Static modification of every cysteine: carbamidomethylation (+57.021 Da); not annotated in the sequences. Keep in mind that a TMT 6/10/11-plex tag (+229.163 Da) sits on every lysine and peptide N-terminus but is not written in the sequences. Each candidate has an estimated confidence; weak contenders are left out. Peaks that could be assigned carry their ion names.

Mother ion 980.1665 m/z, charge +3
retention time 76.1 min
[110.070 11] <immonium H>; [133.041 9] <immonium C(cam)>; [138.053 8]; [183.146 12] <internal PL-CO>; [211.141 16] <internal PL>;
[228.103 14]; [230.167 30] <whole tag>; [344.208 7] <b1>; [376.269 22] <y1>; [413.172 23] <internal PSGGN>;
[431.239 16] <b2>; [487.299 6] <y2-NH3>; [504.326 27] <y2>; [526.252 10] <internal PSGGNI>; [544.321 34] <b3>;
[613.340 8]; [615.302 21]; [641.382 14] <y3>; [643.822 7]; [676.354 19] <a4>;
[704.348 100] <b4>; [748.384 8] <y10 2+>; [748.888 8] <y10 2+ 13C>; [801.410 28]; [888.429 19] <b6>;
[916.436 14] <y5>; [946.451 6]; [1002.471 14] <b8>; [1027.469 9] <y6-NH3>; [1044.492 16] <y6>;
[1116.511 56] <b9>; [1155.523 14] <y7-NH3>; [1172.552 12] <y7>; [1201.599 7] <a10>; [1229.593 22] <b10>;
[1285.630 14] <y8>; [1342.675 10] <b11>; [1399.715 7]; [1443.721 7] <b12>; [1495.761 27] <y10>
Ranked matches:
1) NSLCPSGGNILTPLLQQDCHQK	99%
Modifications: only the fixed ones
Formula: C119[13C]8H210N34[15N]2O39S2
Monoisotopic mass: 2937.5206 Da
Error: -14.6 ppm
Matched intensity: 86%
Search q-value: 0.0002
Protein: CD81 antigen (Cd81, P35762)
Observed mass: 2937.478 Da
Order not fixed by the main ion series: P5-S6, P13-L14, D18-C19

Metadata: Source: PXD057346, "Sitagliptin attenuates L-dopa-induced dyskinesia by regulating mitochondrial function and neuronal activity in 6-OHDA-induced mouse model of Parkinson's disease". Derived from Mus musculus. The study tests whether sitagliptin, an antidiabetic drug, reduces L-dopa-induced dyskinesia in a mouse model of Parkinson's disease made by unilateral 6-OHDA lesion. Lesioned mice received L-dopa with vehicle or with sitagliptin for 11 days, and striatal proteomes were compared by TMT 11-plex labelling with high-pH fractionation. The sample: run type: fraction series; material: striatum; mixed conditions: vehicle + L-dopa and sitagliptin + L-dopa; fraction: fraction 03. Proteins were digested with trypsin. Fragmentation by HCD; spectra measured on Orbitrap Exploris 240.